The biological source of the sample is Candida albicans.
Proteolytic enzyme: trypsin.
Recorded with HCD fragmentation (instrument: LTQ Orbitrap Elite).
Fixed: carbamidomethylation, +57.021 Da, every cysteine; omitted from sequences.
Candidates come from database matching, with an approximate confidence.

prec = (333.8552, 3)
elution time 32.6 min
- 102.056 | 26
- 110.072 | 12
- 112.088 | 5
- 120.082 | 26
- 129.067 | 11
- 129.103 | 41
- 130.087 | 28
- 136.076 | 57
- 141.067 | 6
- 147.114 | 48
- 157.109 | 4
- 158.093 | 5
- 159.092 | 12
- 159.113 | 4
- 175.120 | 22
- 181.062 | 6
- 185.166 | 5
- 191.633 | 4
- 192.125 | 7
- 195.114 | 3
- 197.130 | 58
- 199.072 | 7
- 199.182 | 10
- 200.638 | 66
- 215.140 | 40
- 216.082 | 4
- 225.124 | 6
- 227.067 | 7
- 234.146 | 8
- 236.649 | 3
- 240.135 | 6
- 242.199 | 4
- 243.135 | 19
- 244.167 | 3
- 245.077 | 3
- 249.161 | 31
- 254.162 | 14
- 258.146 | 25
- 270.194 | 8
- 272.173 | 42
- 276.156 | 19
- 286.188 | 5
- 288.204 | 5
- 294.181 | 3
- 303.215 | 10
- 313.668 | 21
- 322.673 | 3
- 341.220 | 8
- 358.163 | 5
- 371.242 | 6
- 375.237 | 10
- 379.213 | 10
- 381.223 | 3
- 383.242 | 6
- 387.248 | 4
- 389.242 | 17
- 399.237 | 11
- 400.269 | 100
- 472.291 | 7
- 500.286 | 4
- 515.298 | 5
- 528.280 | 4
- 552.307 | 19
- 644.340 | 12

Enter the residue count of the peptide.
Number of residues: 8.

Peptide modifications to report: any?
Modifications to report: none.

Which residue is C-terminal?
Lysine [K].

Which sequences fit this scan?
ELIEDPRK - 99%

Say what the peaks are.
102.056,a1+
112.088,immonium R-NH3
129.103,y1-H2O+
130.087,y1-NH3+
147.114,y1+
192.125,y3-NH3++
200.638,y3++
215.140,a2+
225.124,b2-H2O+
227.067,ED-H2O internal
243.135,b2+
245.077,ED internal
254.162,PR internal
286.188,y2-NH3+
303.215,y2+
313.668,y5-H2O++
322.673,y5++
358.163,IED internal
379.213,y6++
383.242,y3-NH3+
400.269,y3+
515.298,y4+
644.340,y5+

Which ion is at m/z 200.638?
At m/z 200.638 the ion is y3++, which denotes the last 3 residues (PRK), charge 2+.

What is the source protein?
dihydrolipoyllysine-residue succinyltransferase (KGD2, A0A1D8PTH3), residues 429 to 436.